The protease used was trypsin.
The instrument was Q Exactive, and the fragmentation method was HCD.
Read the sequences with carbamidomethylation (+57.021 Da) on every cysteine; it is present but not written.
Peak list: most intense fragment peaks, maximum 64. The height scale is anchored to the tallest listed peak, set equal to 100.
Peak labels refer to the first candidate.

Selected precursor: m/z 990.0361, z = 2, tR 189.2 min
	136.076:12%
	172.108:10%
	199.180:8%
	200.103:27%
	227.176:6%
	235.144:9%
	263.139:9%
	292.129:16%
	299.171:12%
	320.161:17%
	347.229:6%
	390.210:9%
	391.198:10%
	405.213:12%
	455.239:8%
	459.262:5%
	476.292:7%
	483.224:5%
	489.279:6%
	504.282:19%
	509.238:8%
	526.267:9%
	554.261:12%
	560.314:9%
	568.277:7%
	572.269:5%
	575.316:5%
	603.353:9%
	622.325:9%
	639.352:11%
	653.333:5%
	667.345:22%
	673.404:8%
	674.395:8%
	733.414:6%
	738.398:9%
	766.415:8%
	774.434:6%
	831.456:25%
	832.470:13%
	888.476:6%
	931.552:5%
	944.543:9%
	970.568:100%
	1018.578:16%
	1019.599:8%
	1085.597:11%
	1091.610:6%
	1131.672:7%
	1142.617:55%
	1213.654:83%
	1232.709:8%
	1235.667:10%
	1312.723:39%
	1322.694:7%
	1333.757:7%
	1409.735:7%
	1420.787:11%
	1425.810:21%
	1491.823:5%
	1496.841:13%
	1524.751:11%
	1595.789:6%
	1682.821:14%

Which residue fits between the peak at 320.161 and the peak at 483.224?
Spacing 163.063 -> tyrosine (Y), residue mass 163.063.

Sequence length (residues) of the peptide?
The peptide has 19 residues.

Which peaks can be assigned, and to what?
immonium Y (136.076) | int. IL-CO (199.180) | int. IL (227.176) | a2 (235.144) | b2 (263.139) | int. GYA (292.129) | b3 (320.161) | y3 (390.210) | int. VGYA (391.198) | int. GYAL (405.213) | b4 (483.224) | y4 (489.279) | a5 (526.267) | b5 (554.261) | y5 (560.314) | a6 (639.352) | b6 (667.345) | y6 (673.404) | b7 (766.415) | y9 (970.568) | y10 (1085.597) | y11 (1142.617) | y12 (1213.654) | y13 (1312.723) | y14 (1425.810) | y15 (1496.841)

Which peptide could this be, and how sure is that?
YVGYALVAGDPSILAVNTR
Confidence in the match: 99%

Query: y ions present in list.
y3, y4, y5, y6, y9, y10, y11, y12, y13, y14 and y15.

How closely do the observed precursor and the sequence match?
Calculated m/z 990.0335 implies an error of +2.7 ppm.

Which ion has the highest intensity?
The peak at m/z 970.568 is assigned to y9, which represents the last 9 residues (PSILAVNTR), charge 1+.